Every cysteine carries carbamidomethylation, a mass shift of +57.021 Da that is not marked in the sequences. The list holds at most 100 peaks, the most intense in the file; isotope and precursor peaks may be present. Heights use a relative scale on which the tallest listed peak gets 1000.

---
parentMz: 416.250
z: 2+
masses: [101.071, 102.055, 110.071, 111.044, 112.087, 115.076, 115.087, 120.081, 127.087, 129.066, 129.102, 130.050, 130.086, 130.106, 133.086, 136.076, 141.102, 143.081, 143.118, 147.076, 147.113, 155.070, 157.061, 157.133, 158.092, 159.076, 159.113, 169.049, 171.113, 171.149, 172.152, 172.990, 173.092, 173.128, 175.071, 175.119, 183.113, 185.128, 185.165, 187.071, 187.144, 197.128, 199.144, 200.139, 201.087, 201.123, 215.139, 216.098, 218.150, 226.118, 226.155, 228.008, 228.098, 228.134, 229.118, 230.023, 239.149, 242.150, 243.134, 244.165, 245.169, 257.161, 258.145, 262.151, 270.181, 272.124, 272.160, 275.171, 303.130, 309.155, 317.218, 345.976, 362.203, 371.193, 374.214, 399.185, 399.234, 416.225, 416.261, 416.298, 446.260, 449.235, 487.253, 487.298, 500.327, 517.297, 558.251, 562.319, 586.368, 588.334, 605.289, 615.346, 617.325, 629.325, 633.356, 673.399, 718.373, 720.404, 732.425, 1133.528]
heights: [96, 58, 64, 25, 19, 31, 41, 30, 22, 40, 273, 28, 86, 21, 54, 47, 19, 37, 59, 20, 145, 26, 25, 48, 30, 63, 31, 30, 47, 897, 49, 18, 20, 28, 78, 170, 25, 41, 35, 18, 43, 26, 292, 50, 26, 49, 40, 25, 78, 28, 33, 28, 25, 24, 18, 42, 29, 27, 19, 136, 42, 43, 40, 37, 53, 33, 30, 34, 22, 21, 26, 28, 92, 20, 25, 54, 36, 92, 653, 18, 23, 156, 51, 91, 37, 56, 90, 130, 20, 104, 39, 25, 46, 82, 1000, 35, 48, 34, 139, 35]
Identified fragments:
147.113  y1 +K
275.171  y2 +Q
362.203  y3 +S
449.235  y4 +S
562.319  y5 +L
633.356  y6 +A
732.425  y7 +V
199.144  b2 +VV
270.181  b3 +A
129.102  y1-H2O
130.086  y1-NH3
257.161  y2-H2O
258.145  y2-NH3
615.346  y6-H2O
171.149  a2
143.118  VA-CO internal
147.076  SS-CO internal
157.061  SS-H2O internal
157.133  AL-CO internal
171.113  VA internal
173.128  LS-CO internal
175.071  SS internal
183.113  LS-H2O internal
185.128  AL internal
201.123  LS internal
216.098  SQ internal
272.160  ALS internal
303.130  SSQ internal
101.071  imm(Q)
130.106  y1-H2O+i
172.152  a2+i
Match: VVALSSQK [0.99]
Mods: none
Elemental formula: C36H66N10O12
Monoisotopic mass: 830.4862 Da
Share of listed intensity explained: 54%
Bonds covered: 7 of 7
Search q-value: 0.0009
Taxon: Homo sapiens
Precursor neutral mass: 830.485 Da
Specificity: one end was not made by the enzyme
Order not fixed by the main ion series: none

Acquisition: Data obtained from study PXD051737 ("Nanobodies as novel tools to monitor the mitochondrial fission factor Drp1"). The material is from Homo sapiens. Proteins were cut into peptides with trypsin. Instrument | Q Exactive HF. Fragment peaks have been charge-reduced to 1+ wherever their charge could be determined.